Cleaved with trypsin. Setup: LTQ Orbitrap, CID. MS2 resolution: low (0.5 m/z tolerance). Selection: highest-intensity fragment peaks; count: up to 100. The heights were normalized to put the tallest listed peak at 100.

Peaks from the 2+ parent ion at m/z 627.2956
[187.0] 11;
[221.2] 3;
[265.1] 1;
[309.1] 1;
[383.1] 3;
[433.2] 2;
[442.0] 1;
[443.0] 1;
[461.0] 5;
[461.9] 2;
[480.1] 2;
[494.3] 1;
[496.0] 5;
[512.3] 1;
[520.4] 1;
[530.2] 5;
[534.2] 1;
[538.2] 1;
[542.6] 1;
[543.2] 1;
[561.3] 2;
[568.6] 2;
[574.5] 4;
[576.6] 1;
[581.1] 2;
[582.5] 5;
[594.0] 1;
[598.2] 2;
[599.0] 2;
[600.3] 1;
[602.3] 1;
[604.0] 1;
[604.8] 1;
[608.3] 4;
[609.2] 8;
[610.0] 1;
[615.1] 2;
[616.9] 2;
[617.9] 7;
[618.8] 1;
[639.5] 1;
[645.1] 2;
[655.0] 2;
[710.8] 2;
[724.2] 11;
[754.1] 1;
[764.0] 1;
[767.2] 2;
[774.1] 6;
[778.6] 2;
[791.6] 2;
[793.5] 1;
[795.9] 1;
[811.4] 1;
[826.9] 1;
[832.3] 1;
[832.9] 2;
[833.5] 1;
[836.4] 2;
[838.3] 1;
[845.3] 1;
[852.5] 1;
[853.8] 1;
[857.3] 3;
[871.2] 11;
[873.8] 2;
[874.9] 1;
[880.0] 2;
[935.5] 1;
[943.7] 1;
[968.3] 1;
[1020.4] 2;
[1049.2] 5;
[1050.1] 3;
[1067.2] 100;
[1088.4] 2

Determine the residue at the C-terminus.
Alanine, i.e. A.

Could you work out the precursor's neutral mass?
With 1.00728 as the proton mass, (m/z − 1.00728) × 2 = 1252.577 Da.

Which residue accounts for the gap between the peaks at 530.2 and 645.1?
The two peaks differ by 114.9; this matches aspartate (D), residue mass 115.0.

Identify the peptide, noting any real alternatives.
FFNAEDFPVPA
Certainty: 0.99

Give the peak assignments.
[(187.0, "y(2)"), (383.1, "y(4)"), (530.2, "y(5)"), (609.2, "b(5)"), (610.0, "b(5) 13C"), (645.1, "y(6)"), (724.2, "b(6)"), (774.1, "y(7)"), (871.2, "b(7)"), (1049.2, "b(9)-H2O"), (1050.1, "b(9)-H2O 13C"), (1067.2, "b(9)")]

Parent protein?
Probable coiled coil protein (VNG_0849C, Q9HR60, Halobacterium salinarum), residues 19 to 29.

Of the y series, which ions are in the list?
y2, y4, y5, y6 and y7.

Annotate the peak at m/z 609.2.
That peak, m/z 609.2, is b(5): the first 5 residues (FFNAE), charge 1+.